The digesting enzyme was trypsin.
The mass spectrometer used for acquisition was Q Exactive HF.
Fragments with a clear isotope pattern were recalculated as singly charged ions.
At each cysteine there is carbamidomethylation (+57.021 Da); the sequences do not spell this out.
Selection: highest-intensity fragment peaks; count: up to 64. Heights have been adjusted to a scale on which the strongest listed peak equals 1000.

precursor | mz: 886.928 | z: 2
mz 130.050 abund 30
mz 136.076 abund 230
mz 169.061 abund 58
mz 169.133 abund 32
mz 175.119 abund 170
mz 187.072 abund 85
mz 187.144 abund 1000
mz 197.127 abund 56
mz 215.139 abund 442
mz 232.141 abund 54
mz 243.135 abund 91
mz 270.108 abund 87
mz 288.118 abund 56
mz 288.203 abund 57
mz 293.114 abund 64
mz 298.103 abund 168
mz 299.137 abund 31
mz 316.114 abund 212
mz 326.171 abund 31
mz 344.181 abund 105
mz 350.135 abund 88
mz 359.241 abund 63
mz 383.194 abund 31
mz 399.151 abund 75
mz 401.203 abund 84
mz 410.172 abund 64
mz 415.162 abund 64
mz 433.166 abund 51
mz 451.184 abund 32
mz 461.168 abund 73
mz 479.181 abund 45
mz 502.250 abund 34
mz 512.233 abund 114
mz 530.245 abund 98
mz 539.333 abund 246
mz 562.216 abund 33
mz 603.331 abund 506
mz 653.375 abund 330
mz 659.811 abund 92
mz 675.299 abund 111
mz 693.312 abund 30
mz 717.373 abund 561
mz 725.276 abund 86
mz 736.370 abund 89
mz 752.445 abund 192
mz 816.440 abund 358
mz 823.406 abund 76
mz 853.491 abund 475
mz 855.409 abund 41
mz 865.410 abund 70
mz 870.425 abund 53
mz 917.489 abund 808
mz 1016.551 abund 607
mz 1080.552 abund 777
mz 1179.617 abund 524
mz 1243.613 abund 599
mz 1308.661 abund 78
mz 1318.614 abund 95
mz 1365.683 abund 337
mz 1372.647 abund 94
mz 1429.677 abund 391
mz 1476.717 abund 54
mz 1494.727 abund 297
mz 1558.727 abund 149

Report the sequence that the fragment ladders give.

Since the precursor at m/z 886.928 has charge 2+, its neutral mass is 1771.841 Da.

With water plus a proton (19.018) as the starting point, the y ladder from the C-terminus reads:
y1 175.119: +156.101 = R
y2 288.203: +113.084 = L/I
y3 359.241: +71.038 = A
y5 603.331: +244.090 = perhaps M(+15.99) + P (order unknown)
y6 717.373: +114.042 = N
y7 816.440: +99.067 = V
y8 917.489: +101.049 = T
y9 1080.552: +163.063 = Y
y10 1243.613: +163.061 = Y
y11 1372.647: +129.034 = E
y12 1429.677: +57.030 = G
y13 1558.727: +129.050 = E
The last y ion falls 214.12 short of MH+, which corresponds to perhaps L/I + T (order unknown)

Here is the b series, read from the N-terminus and starting from a proton (1.007):
b2 215.139: +214.132 = perhaps L/I + T (order unknown)
b3 344.181: +129.042 = E
b4 401.203: +57.022 = G
b5 530.245: +129.042 = E
b6 693.312: +163.067 = Y

Result: {214.132}EGEYYTVN{244.090}ALR, incomplete where a mass is shown. L is written for L/I.

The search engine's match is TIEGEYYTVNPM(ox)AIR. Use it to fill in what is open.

TI accounts for the 214.132 gap (calc. 214.132).
PM(ox) accounts for the 244.090 gap (calc. 244.088).
Calculated mass 1771.845 Da; observed 1771.841 Da.

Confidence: secure
Ions assigned: y1 175.119, y2 288.203, y3 359.241, y5 603.331, y6 717.373, y7 816.440, y8 917.489, y9 1080.552, y10 1243.613, y11 1372.647, y12 1429.677, y13 1558.727, b2 215.139, b3 344.181, b4 401.203, b5 530.245, b6 693.312, y5-64 539.333, y6-64 653.375, y7-64 752.445, y8-64 853.491, y9-64 1016.551, y10-64 1179.617, y11-64 1308.661, y12-64 1365.683, y13-64 1494.727, b2-18 197.127, b3-18 326.171, b4-18 383.194, b5-18 512.233, b6-18 675.299, a2 187.144, a5 502.250, int EG-18 169.061, int EG 187.072, int IE 243.135, int EY 293.114, int EGE-18 298.103, int EGE 316.114, int GEY 350.135, int EGEY 479.181, Imm-Y 136.076